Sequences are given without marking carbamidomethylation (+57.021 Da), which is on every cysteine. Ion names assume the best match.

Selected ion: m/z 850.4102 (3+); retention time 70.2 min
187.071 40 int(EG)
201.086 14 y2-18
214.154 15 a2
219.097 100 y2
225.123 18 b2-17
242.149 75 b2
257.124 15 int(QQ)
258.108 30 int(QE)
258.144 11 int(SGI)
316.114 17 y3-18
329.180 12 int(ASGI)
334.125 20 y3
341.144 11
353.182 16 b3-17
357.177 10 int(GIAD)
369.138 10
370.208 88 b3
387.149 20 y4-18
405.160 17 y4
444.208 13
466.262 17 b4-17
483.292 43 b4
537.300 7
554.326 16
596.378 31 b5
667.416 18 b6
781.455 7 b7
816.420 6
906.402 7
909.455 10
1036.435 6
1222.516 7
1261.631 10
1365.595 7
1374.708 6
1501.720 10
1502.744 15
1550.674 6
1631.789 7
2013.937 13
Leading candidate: IQQILANWDKYQEEGASGIADAE 90%
Modified residues: none
Molecular formula: C111H169N29O40
Calculated mass: 2548.2082 Da
Bond coverage: 9 of 22
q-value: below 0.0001
From protein: Fatty acid synthase subunit beta (SMACR_00840, A0A8S8ZKQ6)
Protein positions: 2070-2092

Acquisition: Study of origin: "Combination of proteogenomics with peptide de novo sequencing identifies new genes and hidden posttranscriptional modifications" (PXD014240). Species sampled: Sordaria macrospora. Protein cleavage by trypsin.